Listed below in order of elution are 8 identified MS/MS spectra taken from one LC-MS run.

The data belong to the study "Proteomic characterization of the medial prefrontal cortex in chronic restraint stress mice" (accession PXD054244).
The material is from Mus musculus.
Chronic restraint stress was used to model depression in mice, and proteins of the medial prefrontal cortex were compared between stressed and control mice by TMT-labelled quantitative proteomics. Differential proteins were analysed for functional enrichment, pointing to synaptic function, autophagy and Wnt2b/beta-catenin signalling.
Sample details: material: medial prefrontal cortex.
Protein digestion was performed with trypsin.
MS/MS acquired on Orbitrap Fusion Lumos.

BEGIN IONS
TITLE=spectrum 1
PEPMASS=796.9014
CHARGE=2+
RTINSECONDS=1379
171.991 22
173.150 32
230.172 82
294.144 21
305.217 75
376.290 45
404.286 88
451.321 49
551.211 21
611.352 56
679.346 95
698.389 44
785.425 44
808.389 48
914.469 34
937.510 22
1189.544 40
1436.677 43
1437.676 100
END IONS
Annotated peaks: 451.321 (y1) | 611.352 (y2) | 698.389 (y3) | 785.425 (y4) | 914.469 (y5) | 1189.544 (y7) | 404.286 (b1) | 679.346 (b3) | 808.389 (b4) | 376.290 (a1) | 305.217 (tag ion)
Likeliest peptide: [+304.2071]-VC[+57.0215]DESSC[+57.0215]K[+304.2071] (confidence 99%)
Calculated monoisotopic mass: 1591.7831 Da
Precursor mass error: +3.2 ppm
Source protein: Tomoregulin-1 (Tmeff1, Q6PFE7)

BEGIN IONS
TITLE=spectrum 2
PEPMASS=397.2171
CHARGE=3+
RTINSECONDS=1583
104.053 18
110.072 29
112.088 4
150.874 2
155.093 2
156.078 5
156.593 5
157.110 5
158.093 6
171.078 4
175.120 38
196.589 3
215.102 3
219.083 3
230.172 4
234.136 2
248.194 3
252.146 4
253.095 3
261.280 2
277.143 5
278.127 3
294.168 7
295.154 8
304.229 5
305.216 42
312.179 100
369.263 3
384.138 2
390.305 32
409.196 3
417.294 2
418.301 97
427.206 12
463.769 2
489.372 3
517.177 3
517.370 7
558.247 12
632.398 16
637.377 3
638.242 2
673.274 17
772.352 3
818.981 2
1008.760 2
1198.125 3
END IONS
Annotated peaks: 175.120 (y1) | 312.179 (y2) | 156.593 (y2++) | 427.206 (y3) | 558.247 (y4) | 673.274 (y5) | 772.352 (y6) | 418.301 (b1) | 517.370 (b2) | 632.398 (b3) | 157.110 (y1-H2O) | 158.093 (y1-NH3) | 294.168 (y2-H2O) | 295.154 (y2-NH3) | 409.196 (y3-H2O) | 390.305 (a1) | 489.372 (a2) | 215.102 (int(VD)) | 253.095 (int(DH)) | 384.138 (int(MDH)) | 104.053 (imm M) | 110.072 (imm H) | 112.088 (imm R-NH3) | 305.216 (tag ion)
Likeliest peptide: [+304.2071]-LVDMDHR (confidence 99%)
Calculated monoisotopic mass: 1188.6246 Da
Precursor mass error: +4.1 ppm
Source protein: Ceramide-1-phosphate transfer protein (Cptp, Q8BS40)

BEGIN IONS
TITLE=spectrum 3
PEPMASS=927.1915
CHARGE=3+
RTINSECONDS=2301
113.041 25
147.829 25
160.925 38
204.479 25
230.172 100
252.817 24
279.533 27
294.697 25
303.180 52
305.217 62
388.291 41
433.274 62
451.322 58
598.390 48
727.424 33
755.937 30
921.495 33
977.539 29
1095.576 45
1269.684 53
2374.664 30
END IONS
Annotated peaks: 451.322 (y1) | 598.390 (y2) | 727.424 (y3) | 1269.684 (y8) | 433.274 (b1) | 977.539 (b6) | 755.937 (b8++) | 305.217 (tag ion)
Likeliest peptide: [+304.2071]-QLTSQDTK[+304.2071]PTC[+57.0215]LAEFK[+304.2071] (confidence 90%)
Calculated monoisotopic mass: 2778.5408 Da
Precursor mass error: +4.3 ppm
Source protein: Protein-tyrosine kinase 2-beta (Ptk2b, Q9QVP9)

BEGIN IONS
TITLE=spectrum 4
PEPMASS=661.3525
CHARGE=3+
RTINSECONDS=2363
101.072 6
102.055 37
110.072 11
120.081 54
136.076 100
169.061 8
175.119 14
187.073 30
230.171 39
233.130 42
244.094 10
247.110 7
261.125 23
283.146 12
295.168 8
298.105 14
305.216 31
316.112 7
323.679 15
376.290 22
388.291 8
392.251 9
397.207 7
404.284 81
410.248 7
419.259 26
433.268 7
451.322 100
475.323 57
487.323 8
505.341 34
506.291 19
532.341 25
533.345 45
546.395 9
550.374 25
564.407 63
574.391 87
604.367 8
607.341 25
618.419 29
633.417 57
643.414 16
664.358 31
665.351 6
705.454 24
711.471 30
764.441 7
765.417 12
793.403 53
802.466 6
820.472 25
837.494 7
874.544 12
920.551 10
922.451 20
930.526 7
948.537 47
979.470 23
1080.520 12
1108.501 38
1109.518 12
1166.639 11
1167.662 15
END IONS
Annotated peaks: 451.322 (y1) | 564.407 (y2) | 711.471 (y3) | 874.544 (y4) | 392.251 (b1) | 506.291 (b2) | 607.341 (b3) | 664.358 (b4) | 793.403 (b5) | 922.451 (b6) | 979.470 (b7) | 1108.501 (b8) | 546.395 (y2-H2O) | 1080.520 (a8) | 102.055 (imm E) | 120.081 (imm F) | 136.076 (imm Y) | 305.216 (tag ion)
Likeliest peptide: [+304.2071]-SNTGEEGEYFLK[+304.2071] (confidence 99%)
Calculated monoisotopic mass: 1981.0290 Da
Precursor mass error: +3.4 ppm
Source protein: RNA-binding protein Nova-2 (Nova2, A0A1W2P872)

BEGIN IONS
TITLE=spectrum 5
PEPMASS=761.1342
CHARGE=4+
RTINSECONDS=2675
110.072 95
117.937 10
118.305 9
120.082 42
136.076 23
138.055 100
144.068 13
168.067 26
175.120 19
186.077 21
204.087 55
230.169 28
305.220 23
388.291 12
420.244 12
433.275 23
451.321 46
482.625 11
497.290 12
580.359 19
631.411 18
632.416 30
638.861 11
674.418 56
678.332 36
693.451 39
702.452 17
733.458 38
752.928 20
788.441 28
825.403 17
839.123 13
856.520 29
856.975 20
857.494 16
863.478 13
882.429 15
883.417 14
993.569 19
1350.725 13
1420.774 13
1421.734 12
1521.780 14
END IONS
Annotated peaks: 451.321 (y1) | 580.359 (y2) | 863.478 (y5) | 638.861 (y9++) | 752.928 (y11++) | 788.441 (y12++) | 856.975 (y13++) | 678.332 (b3) | 825.403 (b4) | 882.429 (b5) | 883.417 (b13++) | 110.072 (imm H) | 120.082 (imm F)
Likeliest peptide: [+304.2071]-EDEFGSQMTHALDSLGRPGEEK[+304.2071] (confidence 90%)
Calculated monoisotopic mass: 3040.5057 Da
Precursor mass error: +0.7 ppm
Source protein: Astrotactin-2 (Astn2, Q80Z10)

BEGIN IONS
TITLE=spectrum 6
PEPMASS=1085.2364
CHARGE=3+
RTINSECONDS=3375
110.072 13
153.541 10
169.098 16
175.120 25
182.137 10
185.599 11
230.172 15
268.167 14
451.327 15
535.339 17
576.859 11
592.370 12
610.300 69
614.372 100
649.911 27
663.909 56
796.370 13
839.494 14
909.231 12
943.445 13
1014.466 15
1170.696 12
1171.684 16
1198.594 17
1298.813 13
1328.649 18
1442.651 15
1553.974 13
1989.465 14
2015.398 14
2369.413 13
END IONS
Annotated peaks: 175.120 (y1) | 610.300 (y5) | 796.370 (y7) | 943.445 (y8) | 1014.466 (y9) | 1198.594 (y11) | 1442.651 (y13) | 535.339 (b4++) | 1170.696 (b5) | 614.372 (b6++) | 663.909 (b7++) | 576.859 (b5-H2O++) | 169.098 (int(PA)) | 268.167 (int(VPA))
Likeliest peptide: [+304.2071]-K[+304.2071]NFATGVPAVSMDELAAFADSYGQR (confidence 90%)
Calculated monoisotopic mass: 3252.6734 Da
Precursor mass error: +4.3 ppm
Source protein: Immunoglobulin-like domain-containing receptor 2 (Ildr2, B5TVM2)

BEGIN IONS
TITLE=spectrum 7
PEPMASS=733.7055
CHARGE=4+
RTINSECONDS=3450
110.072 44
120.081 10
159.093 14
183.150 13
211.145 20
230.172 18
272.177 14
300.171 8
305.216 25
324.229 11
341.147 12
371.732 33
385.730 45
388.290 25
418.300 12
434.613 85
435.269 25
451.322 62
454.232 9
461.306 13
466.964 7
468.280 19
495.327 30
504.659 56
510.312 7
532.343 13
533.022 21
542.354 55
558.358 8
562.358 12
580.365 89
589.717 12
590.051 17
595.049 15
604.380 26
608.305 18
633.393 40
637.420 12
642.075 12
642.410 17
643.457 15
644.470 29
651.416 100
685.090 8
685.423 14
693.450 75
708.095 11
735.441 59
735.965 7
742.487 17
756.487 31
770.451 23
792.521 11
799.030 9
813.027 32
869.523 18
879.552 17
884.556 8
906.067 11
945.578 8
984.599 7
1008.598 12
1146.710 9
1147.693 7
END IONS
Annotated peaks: 451.322 (y1) | 580.365 (y2) | 693.450 (y3) | 792.521 (y4) | 879.552 (y5) | 1008.598 (y6) | 418.300 (b1) | 532.343 (b2) | 633.393 (b3) | 770.451 (b4) | 385.730 (b4++) | 869.523 (b5) | 435.269 (b5++) | 651.416 (b6++) | 434.613 (b6+++) | 466.964 (b7+++) | 756.487 (b8++) | 504.659 (b8+++) | 813.027 (b9++) | 542.354 (b9+++) | 906.067 (b10++) | 604.380 (b10+++) | 642.075 (b11+++) | 685.090 (b12+++) | 562.358 (y2-H2O) | 642.410 (b6-H2O++) | 183.150 (int(PL-CO)) | 211.145 (int(PL)) | 272.177 (int(IW-CO)) | 300.171 (int(IW)) | 324.229 (int(PLI)) | 510.312 (int(PLIW)) | 110.072 (imm H) | 159.093 (imm W) | 305.216 (tag ion) | 685.423 (b12+++ iso1)
Likeliest peptide: [+304.2071]-LNTHVK[+304.2071]PLIWIESVIEK[+304.2071] (confidence 99%)
Calculated monoisotopic mass: 2930.7779 Da
Precursor mass error: +5.1 ppm
Source protein: AP-1 complex subunit mu-1 (Ap1m1, P35585)

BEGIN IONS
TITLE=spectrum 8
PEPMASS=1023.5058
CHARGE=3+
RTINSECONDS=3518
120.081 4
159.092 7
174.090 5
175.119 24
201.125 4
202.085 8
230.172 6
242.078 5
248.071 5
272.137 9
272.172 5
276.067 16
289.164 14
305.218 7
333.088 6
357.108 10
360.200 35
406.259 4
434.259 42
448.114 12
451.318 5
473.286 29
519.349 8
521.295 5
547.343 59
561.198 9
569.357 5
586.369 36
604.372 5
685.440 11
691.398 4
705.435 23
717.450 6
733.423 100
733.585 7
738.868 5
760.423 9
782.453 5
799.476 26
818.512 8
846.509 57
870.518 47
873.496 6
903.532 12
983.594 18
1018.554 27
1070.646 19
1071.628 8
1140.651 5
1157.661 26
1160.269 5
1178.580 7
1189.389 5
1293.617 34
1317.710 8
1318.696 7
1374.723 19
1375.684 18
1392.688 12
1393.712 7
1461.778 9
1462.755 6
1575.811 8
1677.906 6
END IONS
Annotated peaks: 175.119 (y1) | 289.164 (y2) | 360.200 (y3) | 473.286 (y4) | 586.369 (y5) | 685.440 (y6) | 799.476 (y7) | 870.518 (y8) | 983.594 (y9) | 1070.646 (y10) | 1157.661 (y11) | 1317.710 (y12) | 1374.723 (y13) | 1575.811 (y15) | 434.259 (b1) | 547.343 (b2) | 733.423 (b3) | 846.509 (b4) | 903.532 (b5) | 1018.554 (b6) | 1178.580 (b7) | 1293.617 (b8) | 1392.688 (b9) | 272.137 (y2-NH3) | 782.453 (y7-NH3) | 1140.651 (y11-NH3) | 406.259 (a1) | 519.349 (a2) | 705.435 (a3) | 818.512 (a4) | 174.090 (int(NS-CO)) | 201.125 (int(VT)) | 202.085 (int(NS)) | 248.071 (int(C[+57.0215]S)) | 276.067 (int(DC[+57.0215])) | 333.088 (int(GDC[+57.0215])) | 448.114 (int(GDC[+57.0215]D)) | 159.092 (imm W) | 305.218 (tag ion)
Likeliest peptide: [+304.2071]-ELWLGDC[+57.0215]DVTNSGC[+57.0215]SSLANVLLANR (confidence 90%)
Calculated monoisotopic mass: 3067.5028 Da
Precursor mass error: -2.3 ppm
Source protein: Ribonuclease inhibitor (Rnh1, Q91VI7)